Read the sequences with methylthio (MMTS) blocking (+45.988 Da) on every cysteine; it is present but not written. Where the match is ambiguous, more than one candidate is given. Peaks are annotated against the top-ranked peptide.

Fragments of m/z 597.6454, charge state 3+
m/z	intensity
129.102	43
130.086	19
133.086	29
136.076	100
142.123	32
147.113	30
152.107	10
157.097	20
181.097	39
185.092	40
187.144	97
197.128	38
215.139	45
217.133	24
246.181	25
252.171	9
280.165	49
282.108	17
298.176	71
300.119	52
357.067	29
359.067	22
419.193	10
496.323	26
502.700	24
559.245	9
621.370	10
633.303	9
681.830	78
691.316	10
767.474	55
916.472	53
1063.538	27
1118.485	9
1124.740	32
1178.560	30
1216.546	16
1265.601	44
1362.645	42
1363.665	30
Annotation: y(1)-18 = 129.102; y(1)-17 = 130.086; y(1) = 147.113; internal PS-28 = 157.097; internal PS = 185.092; a(2) = 187.144; b(2)-18 = 197.128; b(2) = 215.139; y(2) = 246.181; internal PSD-18 = 282.108; b(3)-18 = 298.176; internal PSD = 300.119; y(4) = 496.323; y(11)^2 = 633.303; y(12)^2 = 681.830; y(7) = 767.474; y(8) = 916.472; y(9) = 1063.538; y(10) = 1178.560; y(11) = 1265.601; y(12) = 1362.645
Best hit: LTTLPSDFCGLTHLVK 99%
Calculated monoisotopic mass: 1789.9107 Da
Error: +2.1 ppm
Backbone bonds with an ion: 10 of 15
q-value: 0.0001
Taxon: Homo sapiens
Measured neutral mass: 1789.914 Da

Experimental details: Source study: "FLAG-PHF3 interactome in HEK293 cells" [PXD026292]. Sample: Homo sapiens. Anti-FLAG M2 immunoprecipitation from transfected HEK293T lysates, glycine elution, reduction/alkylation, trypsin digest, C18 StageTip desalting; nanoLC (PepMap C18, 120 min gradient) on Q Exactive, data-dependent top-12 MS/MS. enzyme=trypsin. How were the spectra acquired? On Q Exactive, using HCD.